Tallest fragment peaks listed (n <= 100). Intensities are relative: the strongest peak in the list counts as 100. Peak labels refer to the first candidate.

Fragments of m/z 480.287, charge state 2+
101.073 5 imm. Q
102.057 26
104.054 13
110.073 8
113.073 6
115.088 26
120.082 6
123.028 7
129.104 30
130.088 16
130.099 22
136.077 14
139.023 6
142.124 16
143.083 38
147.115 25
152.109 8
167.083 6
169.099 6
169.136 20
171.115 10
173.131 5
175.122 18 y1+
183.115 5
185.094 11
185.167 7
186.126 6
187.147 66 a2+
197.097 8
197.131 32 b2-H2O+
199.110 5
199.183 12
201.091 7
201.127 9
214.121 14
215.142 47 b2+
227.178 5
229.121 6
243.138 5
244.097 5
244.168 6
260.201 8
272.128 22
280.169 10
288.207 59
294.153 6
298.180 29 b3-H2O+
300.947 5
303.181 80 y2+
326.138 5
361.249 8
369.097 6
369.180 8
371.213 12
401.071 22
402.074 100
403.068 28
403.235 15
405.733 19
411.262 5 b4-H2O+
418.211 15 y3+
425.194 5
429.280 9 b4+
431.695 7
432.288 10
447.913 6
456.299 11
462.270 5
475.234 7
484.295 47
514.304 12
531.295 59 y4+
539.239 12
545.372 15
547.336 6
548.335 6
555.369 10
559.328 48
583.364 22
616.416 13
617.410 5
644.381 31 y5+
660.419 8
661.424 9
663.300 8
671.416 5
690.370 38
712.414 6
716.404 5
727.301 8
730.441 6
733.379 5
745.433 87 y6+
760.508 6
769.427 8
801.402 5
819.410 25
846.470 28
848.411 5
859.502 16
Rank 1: LTTIIDQR (secure)
Modified residues: none
Chemical formula: C41H74N12O14
Calculated monoisotopic mass: 958.5447 Da
Intensity explained: 29%
Backbone bonds with an ion: 6 of 7
Protein match: NlpC/P60 family protein (RAK27_11620, A0AAW9K0P7)
Residues: 93-100
Measured neutral mass: 958.559 Da
Apparently also in the isolation window: DRVIVEGMNMM[Oxidation]K [z=3] - y1+ at 147.12 | y2+ at 294.15 | y3+ at 425.19 | b4+ at 484.30 | y4+ at 539.24 | b5+ at 583.36 | y6+ at 727.30 | b7+ at 769.43

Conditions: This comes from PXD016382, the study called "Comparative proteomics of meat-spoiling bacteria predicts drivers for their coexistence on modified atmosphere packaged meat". Recorded for this sample: material: bacterial cells; medium: meat simulation medium; time: exponential growth phase. Digestion protease: trypsin. Fragmentation by HCD; spectra measured on Q Exactive HF-X.